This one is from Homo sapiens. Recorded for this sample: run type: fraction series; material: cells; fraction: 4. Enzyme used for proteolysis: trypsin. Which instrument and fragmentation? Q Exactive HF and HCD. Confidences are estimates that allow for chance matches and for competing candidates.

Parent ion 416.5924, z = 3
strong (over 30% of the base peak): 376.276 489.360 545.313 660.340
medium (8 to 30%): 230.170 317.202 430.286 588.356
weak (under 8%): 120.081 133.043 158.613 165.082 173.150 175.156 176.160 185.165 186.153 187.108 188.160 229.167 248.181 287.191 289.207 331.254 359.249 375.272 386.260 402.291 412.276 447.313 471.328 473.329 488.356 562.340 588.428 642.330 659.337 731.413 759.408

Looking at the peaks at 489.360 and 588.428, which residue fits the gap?
Delta = 99.068; match: valine (V) (residue mass 99.068).

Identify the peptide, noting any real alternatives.
[TMT6plex]-SLDDVIK[TMT6plex]
Posterior probability: 99%
Runners-up: nothing close

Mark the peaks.
m/z 376.276: y1
m/z 489.360: y2
m/z 588.428: y3
m/z 317.202: b1
m/z 430.286: b2
m/z 545.313: b3
m/z 660.340: b4
m/z 759.408: b5
m/z 359.249: y1-NH3
m/z 412.276: b2-H2O
m/z 642.330: b4-H2O
m/z 289.207: a1
m/z 402.291: a2
m/z 731.413: a5
m/z 230.170: whole tag